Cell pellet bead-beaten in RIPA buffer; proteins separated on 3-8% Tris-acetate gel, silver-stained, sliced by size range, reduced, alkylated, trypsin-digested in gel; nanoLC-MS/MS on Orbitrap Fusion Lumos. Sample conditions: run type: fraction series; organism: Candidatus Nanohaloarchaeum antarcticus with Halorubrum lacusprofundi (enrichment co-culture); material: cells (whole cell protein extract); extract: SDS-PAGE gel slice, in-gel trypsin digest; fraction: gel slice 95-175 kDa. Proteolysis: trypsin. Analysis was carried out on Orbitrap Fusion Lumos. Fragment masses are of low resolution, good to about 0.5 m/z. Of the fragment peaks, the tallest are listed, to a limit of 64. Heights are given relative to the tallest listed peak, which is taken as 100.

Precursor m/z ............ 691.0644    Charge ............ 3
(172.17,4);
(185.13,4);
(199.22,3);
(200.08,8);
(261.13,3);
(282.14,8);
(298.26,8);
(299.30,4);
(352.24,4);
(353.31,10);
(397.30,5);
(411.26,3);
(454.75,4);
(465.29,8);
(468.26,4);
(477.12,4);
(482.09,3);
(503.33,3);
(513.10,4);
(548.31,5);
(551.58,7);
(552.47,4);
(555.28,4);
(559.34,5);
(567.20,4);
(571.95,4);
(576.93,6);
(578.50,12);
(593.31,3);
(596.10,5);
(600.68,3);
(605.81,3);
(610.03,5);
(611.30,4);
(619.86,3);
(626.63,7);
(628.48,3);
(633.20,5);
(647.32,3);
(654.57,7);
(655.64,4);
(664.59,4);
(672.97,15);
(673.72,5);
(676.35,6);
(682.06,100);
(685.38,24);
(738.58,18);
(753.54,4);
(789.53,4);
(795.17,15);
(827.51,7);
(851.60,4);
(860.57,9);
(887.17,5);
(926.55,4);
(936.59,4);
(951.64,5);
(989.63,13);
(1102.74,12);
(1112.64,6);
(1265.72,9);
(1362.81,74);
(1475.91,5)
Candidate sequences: {"QAVAILIPYIEALKSEGQK": "99%"}
Elemental formula: C95H159N23O28
Theoretical neutral mass: 2070.1725 Da
Precursor mass error: -0.5 ppm
Cleavages seen: 12 of 18
Measured neutral mass: 2070.171 Da
Residues the ladder does not order: Q1-A2, A12-L13, S15-K19
Peak annotations:
682.06	y12^2+
1362.81	y12
685.38	prec-18^3+
738.58	y13^2+
672.97	y12-18^2+
795.17	y14^2+
989.63	y9
1102.74	y10
578.50	b6-18
353.31	b4-17
1265.72	y11
860.57	y8
200.08	b2
465.29	b5-18
676.35	y6
1475.91	y13
548.31	y5
887.17	y16^2+
951.64	b9-18
172.17	a2
753.54	b14-18^2+
352.24	b4-18
851.60	y15^2+
936.59	y17^2+